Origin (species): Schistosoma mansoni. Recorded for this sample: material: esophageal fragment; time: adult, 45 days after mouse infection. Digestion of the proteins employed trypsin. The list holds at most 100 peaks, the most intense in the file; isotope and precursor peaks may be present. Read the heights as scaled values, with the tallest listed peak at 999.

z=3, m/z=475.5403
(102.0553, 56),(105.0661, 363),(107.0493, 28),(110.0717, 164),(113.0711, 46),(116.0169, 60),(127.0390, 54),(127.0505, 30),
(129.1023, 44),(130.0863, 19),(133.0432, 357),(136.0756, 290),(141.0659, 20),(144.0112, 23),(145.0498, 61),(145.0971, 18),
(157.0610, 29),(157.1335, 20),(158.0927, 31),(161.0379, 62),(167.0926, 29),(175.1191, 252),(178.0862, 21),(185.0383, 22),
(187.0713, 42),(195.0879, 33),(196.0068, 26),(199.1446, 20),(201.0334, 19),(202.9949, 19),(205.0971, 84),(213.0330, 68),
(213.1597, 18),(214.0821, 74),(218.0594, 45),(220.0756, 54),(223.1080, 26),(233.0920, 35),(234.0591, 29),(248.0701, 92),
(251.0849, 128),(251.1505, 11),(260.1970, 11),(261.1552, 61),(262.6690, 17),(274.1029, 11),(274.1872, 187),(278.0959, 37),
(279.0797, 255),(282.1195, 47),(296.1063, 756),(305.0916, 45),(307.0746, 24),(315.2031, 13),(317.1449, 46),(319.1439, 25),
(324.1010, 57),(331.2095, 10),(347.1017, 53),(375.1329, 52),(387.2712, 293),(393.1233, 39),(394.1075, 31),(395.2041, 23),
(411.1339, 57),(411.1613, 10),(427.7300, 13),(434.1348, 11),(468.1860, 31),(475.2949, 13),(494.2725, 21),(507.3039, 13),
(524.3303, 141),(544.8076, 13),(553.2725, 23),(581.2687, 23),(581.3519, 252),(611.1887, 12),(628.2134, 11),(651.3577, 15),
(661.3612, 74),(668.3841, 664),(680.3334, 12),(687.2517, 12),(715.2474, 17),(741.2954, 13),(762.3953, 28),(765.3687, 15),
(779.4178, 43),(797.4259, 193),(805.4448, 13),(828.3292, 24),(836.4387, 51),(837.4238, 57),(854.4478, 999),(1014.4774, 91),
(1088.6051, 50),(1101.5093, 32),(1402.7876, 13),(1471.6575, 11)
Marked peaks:
mz,ion
175.1191,y_1 +R
274.1872,y_2 +V
387.2712,y_3 +I
524.3303,y_4 +H
262.6690,y_4++
581.3519,y_5 +G
668.3841,y_6 +S
797.4259,y_7 +E
854.4478,y_8 +G
427.7300,y_8++
1014.4774,y_9 +C[+57.0215]
1101.5093,y_10 +S
324.1010,b_2 +C[+57.0215]Y
411.1339,b_3 +S
158.0927,y_1-NH3
507.3039,y_4-NH3
651.3577,y_6-NH3
779.4178,y_7-H2O
836.4387,y_8-H2O
837.4238,y_8-NH3
393.1233,b_3-H2O
133.0432,a_1
296.1063,a_2
167.0926,int GH-CO
187.0713,int GE
195.0879,int GH
213.1597,int IV
218.0594,int C[+57.0215]G
220.0756,int SC[+57.0215]-CO
248.0701,int SC[+57.0215]
251.1505,int HI
274.1029,int GES
282.1195,int SGH
305.0916,int SC[+57.0215]G
347.1017,int C[+57.0215]GE
395.2041,int SGHI
411.1613,int ESGH
434.1348,int SC[+57.0215]GE
102.0553,imm E
110.0717,imm H
136.0756,imm Y
Plausible peptides:
1. C[+57.0215]YSC[+57.0215]GESGHIVR - 0.99
PTMs: carbamidomethylation on C1 and carbamidomethylation on C4
Calculated mass: 1423.5973 Da
Precursor error: +1.3 ppm
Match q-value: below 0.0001
Neutral mass: 1423.599 Da
Order taken from the database: C1-Y2